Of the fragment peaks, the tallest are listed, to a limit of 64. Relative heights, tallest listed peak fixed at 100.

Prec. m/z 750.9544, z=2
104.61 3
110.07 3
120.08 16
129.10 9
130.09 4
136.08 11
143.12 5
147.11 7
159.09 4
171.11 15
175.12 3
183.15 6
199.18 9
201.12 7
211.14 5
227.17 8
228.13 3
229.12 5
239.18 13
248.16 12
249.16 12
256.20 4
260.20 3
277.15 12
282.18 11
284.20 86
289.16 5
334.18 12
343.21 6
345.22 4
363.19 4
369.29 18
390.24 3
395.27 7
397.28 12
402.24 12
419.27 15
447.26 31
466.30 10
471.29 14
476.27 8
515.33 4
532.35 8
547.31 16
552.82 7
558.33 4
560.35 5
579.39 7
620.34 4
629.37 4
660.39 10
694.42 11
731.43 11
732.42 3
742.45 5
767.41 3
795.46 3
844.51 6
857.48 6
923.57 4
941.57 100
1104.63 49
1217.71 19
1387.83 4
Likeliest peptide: IGIIYPLAIALDTK - 0.99
PTMs: none | Calculated mass: 1499.8963 Da | Share of listed intensity explained: 81% | Backbone bonds with an ion: 13 of 13 | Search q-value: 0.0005 | Source protein: Pyruvate kinase (PSYICH_LOCUS8214, A0A9P0GF63) | Protein's organism: Psylliodes chrysocephalus | Stretches of unproven order: none
Fragment annotation:
147.11: y1
248.16: y2
363.19: y3
476.27: y4
547.31: y5
660.39: y6
731.43: y7
844.51: y8
941.57: y9
471.29: y9++
1104.63: y10
552.82: y10++
1217.71: y11
1387.83: y13
694.42: y13++
171.11: b2
284.20: b3
397.28: b4
560.35: b5
129.10: y1-H2O
130.09: y1-NH3
143.12: a2
256.20: a3
369.29: a4
532.35: a5
183.15: int PL-CO
199.18: int II-CO
201.12: int LD-CO
211.14: int PL
227.17: int II
229.12: int LD
249.16: int IY-CO
277.15: int IY
282.18: int PLA
390.24: int IIY
395.27: int PLAI
447.26: int GIIY
466.30: int PLAIA
579.39: int PLAIAL
136.08: Y immonium

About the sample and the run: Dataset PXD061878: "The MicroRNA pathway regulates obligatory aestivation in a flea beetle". Sample from Psylliodes chrysocephalus. Conditions of this sample: material: whole body, adult females (pool of 4). enzyme=trypsin. Instrument: Q Exactive (fragmentation by HCD).